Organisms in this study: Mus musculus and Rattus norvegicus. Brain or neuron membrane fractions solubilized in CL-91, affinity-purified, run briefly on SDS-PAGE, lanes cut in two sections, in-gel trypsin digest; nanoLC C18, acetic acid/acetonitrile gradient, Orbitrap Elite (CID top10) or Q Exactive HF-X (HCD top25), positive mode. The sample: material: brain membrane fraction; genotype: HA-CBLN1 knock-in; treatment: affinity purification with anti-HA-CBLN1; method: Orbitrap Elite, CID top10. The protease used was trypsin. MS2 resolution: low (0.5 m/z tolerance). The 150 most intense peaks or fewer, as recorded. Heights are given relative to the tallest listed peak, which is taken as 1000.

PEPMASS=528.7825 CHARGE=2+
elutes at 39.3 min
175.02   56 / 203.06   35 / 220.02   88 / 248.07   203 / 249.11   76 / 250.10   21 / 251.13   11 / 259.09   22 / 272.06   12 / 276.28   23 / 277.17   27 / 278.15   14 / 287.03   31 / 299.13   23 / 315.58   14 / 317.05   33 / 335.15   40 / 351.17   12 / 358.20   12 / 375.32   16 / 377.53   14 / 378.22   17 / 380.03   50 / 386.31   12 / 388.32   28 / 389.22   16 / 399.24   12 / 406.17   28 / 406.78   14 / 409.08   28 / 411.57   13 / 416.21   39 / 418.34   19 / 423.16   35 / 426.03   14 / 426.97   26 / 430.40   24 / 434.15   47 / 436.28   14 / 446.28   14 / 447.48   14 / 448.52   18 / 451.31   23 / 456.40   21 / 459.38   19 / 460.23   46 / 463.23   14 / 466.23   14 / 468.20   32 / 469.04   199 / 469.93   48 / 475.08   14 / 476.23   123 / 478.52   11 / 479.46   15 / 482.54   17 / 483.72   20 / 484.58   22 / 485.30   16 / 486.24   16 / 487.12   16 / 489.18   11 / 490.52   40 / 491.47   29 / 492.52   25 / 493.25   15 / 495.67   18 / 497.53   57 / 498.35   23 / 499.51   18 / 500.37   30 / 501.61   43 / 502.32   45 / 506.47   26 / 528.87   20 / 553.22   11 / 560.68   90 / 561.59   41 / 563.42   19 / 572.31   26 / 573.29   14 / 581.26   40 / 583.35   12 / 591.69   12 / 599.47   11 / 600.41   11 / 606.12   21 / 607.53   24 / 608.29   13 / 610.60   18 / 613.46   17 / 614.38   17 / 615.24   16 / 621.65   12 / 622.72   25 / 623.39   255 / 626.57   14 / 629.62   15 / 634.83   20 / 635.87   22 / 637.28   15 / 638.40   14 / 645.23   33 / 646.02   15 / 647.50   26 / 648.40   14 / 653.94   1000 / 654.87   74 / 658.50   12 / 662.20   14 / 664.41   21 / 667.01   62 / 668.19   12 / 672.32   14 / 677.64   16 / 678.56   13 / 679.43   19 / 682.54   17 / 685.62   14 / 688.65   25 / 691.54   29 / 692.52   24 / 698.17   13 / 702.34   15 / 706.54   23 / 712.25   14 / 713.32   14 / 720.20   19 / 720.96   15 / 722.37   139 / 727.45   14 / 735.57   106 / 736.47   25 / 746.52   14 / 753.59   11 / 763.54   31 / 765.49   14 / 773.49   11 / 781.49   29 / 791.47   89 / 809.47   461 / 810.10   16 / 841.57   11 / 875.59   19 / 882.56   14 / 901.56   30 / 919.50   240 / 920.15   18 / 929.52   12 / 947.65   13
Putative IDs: no confident match